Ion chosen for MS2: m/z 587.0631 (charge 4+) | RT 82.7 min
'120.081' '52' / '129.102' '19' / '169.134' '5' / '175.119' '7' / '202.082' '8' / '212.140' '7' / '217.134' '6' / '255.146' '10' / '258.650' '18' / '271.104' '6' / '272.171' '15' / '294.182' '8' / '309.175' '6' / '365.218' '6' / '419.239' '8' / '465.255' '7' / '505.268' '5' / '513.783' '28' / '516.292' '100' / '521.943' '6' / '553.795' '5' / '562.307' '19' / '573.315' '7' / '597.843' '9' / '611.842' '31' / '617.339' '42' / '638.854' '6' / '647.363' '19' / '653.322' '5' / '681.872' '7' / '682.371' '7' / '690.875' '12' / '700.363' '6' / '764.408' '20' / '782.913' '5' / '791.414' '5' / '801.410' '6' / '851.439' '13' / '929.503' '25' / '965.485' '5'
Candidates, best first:
- KTVSK[Carbamidomethyl]AQEPPVASNSFTPFPR 0.60
- KTVSKAQE[Carbamidomethyl]PPVASNSFTPFPR 0.10
The peaks do not settle the modification site.
Annotation (top candidate):
'120.081' '52' (Imm-F) / '129.102' '19' (unknown) / '169.134' '5' (unknown) / '175.119' '7' (y1) / '202.082' '8' (SN internal) / '212.140' '7' (b2-H2O) / '217.134' '6' (unknown) / '255.146' '10' (y2-NH3) / '258.650' '18' (y4²⁺) / '271.104' '6' (unknown) / '272.171' '15' (y2) / '294.182' '8' (PPV internal) / '309.175' '6' (y5²⁺) / '365.218' '6' (PPVA internal) / '419.239' '8' (y3) / '465.255' '7' (b8²⁺) / '505.268' '5' (b9-NH3²⁺) / '513.783' '28' (b9²⁺) / '516.292' '100' (y4) / '521.943' '6' (unknown) / '553.795' '5' (b10-NH3²⁺) / '562.307' '19' (b10²⁺) / '573.315' '7' (unknown) / '597.843' '9' (unknown) / '611.842' '31' (b11²⁺) / '617.339' '42' (y5) / '638.854' '6' (unknown) / '647.363' '19' (b12²⁺) / '653.322' '5' (unknown) / '681.872' '7' (b13-H2O²⁺) / '682.371' '7' (b13-H2O²⁺ iso1) / '690.875' '12' (b13²⁺) / '700.363' '6' (unknown) / '764.408' '20' (y6) / '782.913' '5' (unknown) / '791.414' '5' (b15²⁺) / '801.410' '6' (unknown) / '851.439' '13' (y7) / '929.503' '25' (b8) / '965.485' '5' (y8)

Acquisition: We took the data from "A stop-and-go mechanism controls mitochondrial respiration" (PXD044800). Source species: Saccharomyces cerevisiae. Sample conditions: material: mitochondria. Cleavage enzyme: trypsin. Instrument used: Orbitrap Exploris 480.